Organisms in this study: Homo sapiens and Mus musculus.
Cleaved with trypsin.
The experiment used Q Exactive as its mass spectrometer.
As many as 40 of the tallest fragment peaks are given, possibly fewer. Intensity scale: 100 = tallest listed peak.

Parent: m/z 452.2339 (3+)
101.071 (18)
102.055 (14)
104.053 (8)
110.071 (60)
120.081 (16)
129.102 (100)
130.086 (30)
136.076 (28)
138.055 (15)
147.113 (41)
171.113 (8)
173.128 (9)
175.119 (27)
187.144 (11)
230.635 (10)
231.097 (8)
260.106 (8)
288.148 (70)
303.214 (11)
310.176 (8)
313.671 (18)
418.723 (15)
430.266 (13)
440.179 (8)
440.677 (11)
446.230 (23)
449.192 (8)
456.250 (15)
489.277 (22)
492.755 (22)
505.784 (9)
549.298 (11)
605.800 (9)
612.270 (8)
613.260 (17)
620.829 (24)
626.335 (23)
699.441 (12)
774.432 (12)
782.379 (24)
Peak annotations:
ion	m/z
imm(H)	110.071
y1	175.119
precursor-H2O+++	446.230
y5	626.335
y8++	492.755
y4	489.277
a1	101.071
y5++	313.671
b5-NH3	613.260
y7-NH3++	418.723
imm(E)	102.055
y2	303.214
y9++	549.298
imm(M)	104.053
Call: QELMQVHGEKR (confidence 99%)
Modifications: none
Precursor mass error: -1.8 ppm
Bond coverage: 6 of 10
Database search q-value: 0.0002
From protein: Golgin subfamily A member 3 (GOLGA3, Q08378)
Residues: 885-895
Organism: Homo sapiens
Measured neutral mass: 1353.680 Da
Order taken from the database: Q1-E2, M4-V6, G8-E9